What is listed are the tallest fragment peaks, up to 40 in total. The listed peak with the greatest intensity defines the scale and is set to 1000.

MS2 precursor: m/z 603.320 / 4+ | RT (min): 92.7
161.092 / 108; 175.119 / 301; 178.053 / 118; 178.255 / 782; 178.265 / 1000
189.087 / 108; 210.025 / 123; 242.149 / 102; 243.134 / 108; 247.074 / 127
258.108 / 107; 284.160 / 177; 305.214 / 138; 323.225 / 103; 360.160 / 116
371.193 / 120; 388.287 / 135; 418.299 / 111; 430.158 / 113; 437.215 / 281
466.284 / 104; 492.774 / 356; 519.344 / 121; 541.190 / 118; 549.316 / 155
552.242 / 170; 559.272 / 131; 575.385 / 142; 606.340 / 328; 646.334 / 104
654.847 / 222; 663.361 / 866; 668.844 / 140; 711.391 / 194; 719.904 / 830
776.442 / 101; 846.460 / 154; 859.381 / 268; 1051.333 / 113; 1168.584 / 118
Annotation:
y1 175.119
y3 437.215
y4 552.242
y5++ 492.774
y6++ 549.316
y7++ 606.340
y8++ 663.361
y9++ 719.904
y10++ 776.442
b2 189.087
b5 559.272
b8 859.381
y8-NH3++ 654.847
y9-NH3++ 711.391
b3-H2O 284.160
a2 161.092
internal LQ 242.149
internal QE 258.108
internal LQE 371.193
internal EAND 430.158
whole tag 305.214
Candidates, best first:
- STLQEANDILNNLK(tmtpro)DFDR (confidence 99%)
Mods: a TMTpro tag on K14
Elemental formula: C97[13C]7H169N27[15N]2O36
Monoisotopic mass: 2409.2461 Da
Intensity explained: 57%
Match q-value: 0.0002
Observed mass: 2409.251 Da

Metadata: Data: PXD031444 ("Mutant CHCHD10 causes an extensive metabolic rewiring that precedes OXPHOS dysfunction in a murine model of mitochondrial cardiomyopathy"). Sample species: Mus musculus. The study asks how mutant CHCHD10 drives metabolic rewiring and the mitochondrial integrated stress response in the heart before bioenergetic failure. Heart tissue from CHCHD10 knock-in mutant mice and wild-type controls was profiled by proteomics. Sample conditions: material: heart. Proteolysis was carried out with trypsin. How were the spectra acquired? On Orbitrap Fusion Lumos, using HCD.